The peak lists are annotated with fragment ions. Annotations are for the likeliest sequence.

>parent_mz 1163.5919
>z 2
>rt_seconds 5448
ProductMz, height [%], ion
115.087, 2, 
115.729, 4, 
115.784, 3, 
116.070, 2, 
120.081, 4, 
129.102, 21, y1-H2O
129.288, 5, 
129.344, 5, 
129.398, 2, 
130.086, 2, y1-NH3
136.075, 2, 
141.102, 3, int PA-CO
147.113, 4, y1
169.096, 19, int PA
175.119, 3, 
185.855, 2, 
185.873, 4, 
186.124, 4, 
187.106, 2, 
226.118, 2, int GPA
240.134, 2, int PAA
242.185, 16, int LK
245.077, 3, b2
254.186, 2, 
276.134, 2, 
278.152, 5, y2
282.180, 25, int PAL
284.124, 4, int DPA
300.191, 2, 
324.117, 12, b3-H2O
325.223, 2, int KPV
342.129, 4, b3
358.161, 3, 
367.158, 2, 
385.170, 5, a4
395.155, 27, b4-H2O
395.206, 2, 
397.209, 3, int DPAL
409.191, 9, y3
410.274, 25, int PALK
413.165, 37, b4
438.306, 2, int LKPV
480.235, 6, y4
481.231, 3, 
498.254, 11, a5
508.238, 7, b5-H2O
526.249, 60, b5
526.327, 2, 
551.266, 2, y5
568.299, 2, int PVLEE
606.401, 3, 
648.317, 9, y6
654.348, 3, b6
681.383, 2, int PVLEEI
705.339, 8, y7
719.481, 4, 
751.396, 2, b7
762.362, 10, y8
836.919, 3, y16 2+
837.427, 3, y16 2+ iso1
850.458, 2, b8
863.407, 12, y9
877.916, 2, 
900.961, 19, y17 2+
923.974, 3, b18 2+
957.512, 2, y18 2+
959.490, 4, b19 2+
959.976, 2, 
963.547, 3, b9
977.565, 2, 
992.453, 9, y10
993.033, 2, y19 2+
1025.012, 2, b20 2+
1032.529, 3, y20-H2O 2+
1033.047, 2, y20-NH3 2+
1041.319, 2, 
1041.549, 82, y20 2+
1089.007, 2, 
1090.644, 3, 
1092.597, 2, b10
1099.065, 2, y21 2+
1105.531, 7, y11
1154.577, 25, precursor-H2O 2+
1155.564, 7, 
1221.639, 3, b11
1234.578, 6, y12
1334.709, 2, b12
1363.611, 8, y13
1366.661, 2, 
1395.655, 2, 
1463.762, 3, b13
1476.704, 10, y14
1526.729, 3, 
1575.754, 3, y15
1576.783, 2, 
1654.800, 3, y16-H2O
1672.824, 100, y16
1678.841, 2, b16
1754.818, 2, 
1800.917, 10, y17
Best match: EDPALKPVLEEIETGGPAAMMK
Assignment confidence: 99%
Next best: none
PTMs: none; Molecular formula: C101H168N24O34S2; Calculated mass: 2325.1596 Da; Precursor error: +4.1 ppm; Matched intensity: 87%; Source protein: Uncharacterized protein (AXG93_2767s1050, A0A176VXI4); Order not shown by the fragments: none

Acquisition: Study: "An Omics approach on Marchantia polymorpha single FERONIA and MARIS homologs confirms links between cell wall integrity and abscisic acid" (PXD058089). The sample under study is from Marchantia polymorpha. Recorded for this sample: run type: fraction series; material: thallus with rhizoids; pooled conditions: Tak-1, Tak-2, Mpfer-1, Mpmri-1; extract: strong cation exchange fractionation; fraction: SCX fraction 7. Digestion was done with trypsin. Run on Q Exactive Plus, fragmented with HCD.